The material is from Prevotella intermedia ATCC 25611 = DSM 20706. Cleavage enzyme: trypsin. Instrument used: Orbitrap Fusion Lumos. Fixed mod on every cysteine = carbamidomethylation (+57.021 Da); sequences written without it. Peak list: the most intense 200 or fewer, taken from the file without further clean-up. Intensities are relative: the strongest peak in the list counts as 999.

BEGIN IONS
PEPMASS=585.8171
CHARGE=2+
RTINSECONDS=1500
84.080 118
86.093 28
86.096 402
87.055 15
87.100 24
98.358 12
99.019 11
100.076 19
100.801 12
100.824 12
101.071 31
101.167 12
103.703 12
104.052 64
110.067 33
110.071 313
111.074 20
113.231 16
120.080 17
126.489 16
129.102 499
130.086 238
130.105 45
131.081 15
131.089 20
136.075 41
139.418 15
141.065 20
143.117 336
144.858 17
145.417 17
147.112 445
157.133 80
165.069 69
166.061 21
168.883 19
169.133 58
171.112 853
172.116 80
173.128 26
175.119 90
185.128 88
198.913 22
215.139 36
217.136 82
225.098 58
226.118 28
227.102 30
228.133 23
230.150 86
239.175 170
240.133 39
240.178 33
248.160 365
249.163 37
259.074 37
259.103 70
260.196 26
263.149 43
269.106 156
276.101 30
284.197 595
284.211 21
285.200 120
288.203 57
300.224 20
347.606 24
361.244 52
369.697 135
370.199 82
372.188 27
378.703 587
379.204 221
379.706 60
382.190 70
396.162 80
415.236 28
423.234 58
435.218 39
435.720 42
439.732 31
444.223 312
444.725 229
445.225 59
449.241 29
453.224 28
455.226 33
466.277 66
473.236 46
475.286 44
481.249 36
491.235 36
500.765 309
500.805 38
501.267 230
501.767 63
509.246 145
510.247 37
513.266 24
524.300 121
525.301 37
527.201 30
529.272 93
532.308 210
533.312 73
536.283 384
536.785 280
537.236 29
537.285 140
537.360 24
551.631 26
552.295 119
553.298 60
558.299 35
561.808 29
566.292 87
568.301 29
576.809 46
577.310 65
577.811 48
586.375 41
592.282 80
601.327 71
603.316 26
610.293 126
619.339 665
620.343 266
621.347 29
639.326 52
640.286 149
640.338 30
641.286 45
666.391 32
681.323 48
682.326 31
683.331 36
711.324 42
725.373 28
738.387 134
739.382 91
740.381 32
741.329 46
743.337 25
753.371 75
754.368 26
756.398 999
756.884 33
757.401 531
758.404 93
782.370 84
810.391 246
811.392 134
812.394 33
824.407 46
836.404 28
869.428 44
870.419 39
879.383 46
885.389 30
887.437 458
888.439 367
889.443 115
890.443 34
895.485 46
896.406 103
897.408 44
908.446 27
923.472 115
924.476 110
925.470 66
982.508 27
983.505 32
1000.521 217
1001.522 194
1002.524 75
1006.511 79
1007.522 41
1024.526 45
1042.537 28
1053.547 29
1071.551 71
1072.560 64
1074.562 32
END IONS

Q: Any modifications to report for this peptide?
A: No reportable modification.

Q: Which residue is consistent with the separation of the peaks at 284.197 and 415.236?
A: The residue matching the gap of 131.039 is methionine (M), residue mass 131.040.

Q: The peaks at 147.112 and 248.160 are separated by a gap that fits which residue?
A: gap=101.048; residue=threonine (T); residue mass=101.048

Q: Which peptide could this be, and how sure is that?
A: VALMHSGNLTK
Estimated probability: 99%

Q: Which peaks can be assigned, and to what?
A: Imm-K-NH3 (84.080), Imm-L/I (86.096), Imm-N (87.055), Imm-L/I isotope (87.100), Imm-M (104.052), Imm-H (110.071), Imm-H isotope (111.074), y1-H2O (129.102), y1-NH3 (130.086), y1-H2O isotope (130.105), y1-NH3 isotope (131.089), a2 (143.117), y1 (147.112), internal AL-CO (157.133), b2 (171.112), b2 isotope (172.116), internal AL (185.128), internal LT (215.139), internal HS (225.098), internal NL (228.133), y2-H2O (230.150), y2 (248.160), y2 isotope (249.163), internal SGN (259.103), internal MH (269.106), b3 (284.197), b3 isotope (285.200), y3 (361.244), y7-H2O++ (369.697), y7-H2O++ isotope (370.199), internal SGNL (372.188), y7++ (378.703), y7++ isotope (379.204), y7++ 2nd isotope (379.706), internal LMH (382.190), internal HSGN (396.162), b4 (415.236), y8-H2O++ (435.218), y8-H2O++ isotope (435.720), y8++ (444.223), y8++ isotope (444.725), y8++ 2nd isotope (445.225), internal ALMH (453.224), y4 (475.286), y9++ (500.765), y9++ isotope (501.267), y9++ 2nd isotope (501.767), a5 (524.300), a5 isotope (525.301), y5 (532.308), y5 isotope (533.312), y10++ (536.283), y10++ isotope (536.785), y10++ 2nd isotope (537.285), b5 (552.295), b5 isotope (553.298), p-H2O++ (576.809), p-NH3++ (577.310), p-NH3++ isotope (577.811), y6-H2O (601.327), y6 (619.339), y6 isotope (620.343), y6 2nd isotope (621.347), b6 (639.326), y7-H2O (738.387), y7 (756.398), y7 isotope (757.401), y7 2nd isotope (758.404), b8 (810.391), b8 isotope (811.392), b8 2nd isotope (812.394), y8-H2O (869.428), y8-NH3 (870.419), y8 (887.437), y8 isotope (888.439), y8 2nd isotope (889.443), y8 3rd isotope (890.443), a9 (895.485), b9 (923.472), b9 isotope (924.476), y9-H2O (982.508), y9-H2O isotope (983.505), y9 (1000.521), y9 isotope (1001.522), y9 2nd isotope (1002.524), b10-H2O (1006.511), b10-H2O isotope (1007.522), b10 (1024.526), y10-H2O (1053.547), y10 (1071.551), y10 isotope (1072.560)

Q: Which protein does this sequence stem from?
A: Uncharacterized protein (CLI71_01770, A0A2A6EIA8), residues 199 to 209; number of other genes with the same peptide: 8.

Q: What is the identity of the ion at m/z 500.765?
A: m/z 500.765 is y9++: the last 9 residues (LMHSGNLTK), charge 2+.

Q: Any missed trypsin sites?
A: The peptide contains none.